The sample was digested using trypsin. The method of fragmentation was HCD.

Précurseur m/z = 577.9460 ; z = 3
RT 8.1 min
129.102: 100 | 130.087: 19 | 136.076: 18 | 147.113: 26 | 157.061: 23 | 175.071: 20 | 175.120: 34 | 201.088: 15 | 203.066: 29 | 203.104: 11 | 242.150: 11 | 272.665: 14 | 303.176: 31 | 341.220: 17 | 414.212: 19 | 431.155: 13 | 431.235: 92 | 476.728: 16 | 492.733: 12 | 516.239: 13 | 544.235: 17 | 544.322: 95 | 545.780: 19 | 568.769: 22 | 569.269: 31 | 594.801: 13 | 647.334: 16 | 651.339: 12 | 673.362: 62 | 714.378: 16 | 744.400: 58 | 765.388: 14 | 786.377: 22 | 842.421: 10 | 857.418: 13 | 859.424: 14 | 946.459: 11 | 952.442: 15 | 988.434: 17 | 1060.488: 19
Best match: SDNNLKNSDAEIQQR - firm
Theoretical neutral mass: 1730.8184 Da; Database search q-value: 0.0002; Order taken from the database: S1-D2
Assignments:
175.07: a2+
175.12: y1+
201.09: int AE
203.07: b2+
242.15: int IQ
272.67: y4++
303.18: y2+
414.21: y3-NH3+
431.16: b4+
431.24: y3+
516.24: a5+
544.24: b5+
544.32: y4+
594.80: y10++
651.34: y11++
673.36: y5+
744.40: y6+
765.39: y13++
786.38: b7+
859.42: y7+
946.46: y8+
988.43: b9+
1060.49: y9+